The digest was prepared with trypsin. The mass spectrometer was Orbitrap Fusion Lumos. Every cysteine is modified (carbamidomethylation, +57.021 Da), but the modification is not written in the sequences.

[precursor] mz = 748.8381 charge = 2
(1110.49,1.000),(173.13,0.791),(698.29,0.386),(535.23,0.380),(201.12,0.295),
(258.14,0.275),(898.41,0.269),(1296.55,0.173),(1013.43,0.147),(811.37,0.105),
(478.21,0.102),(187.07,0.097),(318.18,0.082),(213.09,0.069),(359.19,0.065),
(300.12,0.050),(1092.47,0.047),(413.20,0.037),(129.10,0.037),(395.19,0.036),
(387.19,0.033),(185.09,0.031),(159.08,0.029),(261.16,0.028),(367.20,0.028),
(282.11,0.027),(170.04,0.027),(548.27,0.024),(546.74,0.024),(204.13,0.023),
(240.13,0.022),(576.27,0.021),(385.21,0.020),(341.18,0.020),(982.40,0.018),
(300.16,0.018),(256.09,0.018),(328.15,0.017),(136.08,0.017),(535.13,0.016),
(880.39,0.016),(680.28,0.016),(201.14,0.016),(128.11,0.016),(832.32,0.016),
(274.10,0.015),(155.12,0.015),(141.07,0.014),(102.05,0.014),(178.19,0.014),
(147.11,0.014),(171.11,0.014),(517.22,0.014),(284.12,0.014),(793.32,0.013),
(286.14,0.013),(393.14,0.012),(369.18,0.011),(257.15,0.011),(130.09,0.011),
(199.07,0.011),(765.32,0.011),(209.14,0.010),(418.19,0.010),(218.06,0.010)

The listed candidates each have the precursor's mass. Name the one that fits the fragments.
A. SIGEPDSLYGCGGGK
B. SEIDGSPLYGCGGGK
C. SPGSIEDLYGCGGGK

A, sequence SIGEPDSLYGCGGGK. b and y ion matches: 15 for A, 8 for B and 9 for C.

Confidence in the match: almost certain
Annotated peaks:
102.05 immonium E
129.10 y1-H2O
130.09 y1-NH3
136.08 immonium Y
147.11 y1
159.08 int(GE-CO)
171.11 int(IG)
173.13 a2
185.09 int(PD-CO)
187.07 int(GE)
201.12 b2
204.13 y2
213.09 int(PD)
218.06 int(GC)
240.13 b3-H2O
258.14 b3
261.16 y3
282.11 int(PDS-H2O)
284.12 int(GEP)
300.12 int(PDS)
300.16 int(IGE)
318.18 y4
359.19 a4
369.18 b4-H2O
387.19 b4
413.20 int(PDSL)
478.21 y5
535.23 y6
546.74 y11-H2O²⁺
576.27 int(PDSLY)
698.29 y7
811.37 y8
880.39 y9-H2O
898.41 y9
1013.43 y10
1092.47 y11-H2O
1110.49 y11
1296.55 y13